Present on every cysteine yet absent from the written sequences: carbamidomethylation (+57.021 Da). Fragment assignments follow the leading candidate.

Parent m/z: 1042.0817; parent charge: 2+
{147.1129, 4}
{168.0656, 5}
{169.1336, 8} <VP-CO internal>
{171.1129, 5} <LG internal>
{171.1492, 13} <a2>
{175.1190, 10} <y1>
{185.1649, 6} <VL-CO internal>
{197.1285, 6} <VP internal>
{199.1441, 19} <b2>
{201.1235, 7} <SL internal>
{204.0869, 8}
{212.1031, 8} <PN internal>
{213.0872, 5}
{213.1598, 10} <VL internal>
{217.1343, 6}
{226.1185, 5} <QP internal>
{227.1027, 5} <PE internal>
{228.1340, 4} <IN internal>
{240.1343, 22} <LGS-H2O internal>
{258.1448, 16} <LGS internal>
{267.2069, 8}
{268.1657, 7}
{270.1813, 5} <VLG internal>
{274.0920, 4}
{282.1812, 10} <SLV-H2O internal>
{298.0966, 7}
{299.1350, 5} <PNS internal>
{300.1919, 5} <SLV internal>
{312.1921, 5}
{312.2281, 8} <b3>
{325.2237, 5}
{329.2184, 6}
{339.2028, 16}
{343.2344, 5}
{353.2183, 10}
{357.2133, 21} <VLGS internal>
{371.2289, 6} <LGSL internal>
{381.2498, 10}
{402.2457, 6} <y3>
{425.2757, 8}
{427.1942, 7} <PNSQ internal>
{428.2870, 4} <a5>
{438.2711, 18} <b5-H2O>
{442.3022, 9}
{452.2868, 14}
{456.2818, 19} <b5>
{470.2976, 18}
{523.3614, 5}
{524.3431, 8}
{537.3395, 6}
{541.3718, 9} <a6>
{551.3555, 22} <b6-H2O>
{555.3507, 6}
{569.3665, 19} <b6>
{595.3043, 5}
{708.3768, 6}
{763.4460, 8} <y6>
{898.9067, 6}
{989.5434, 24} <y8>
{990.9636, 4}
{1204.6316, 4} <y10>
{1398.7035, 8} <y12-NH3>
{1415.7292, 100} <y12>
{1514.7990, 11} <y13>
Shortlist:
* VVLGSLVPNSQPETFINIR (high)
Mods: none; Precursor error: +0.7 ppm; Intensity explained: 69%; Cleavages seen: 10 of 18; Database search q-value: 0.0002; Precursor neutral mass: 2082.149 Da

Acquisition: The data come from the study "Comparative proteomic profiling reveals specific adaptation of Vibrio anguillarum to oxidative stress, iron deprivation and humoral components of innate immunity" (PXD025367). Sample conditions: organism: Vibrio anguillarum. Protein digestion was performed with trypsin. MS instrument: Q Exactive | fragmentation: HCD.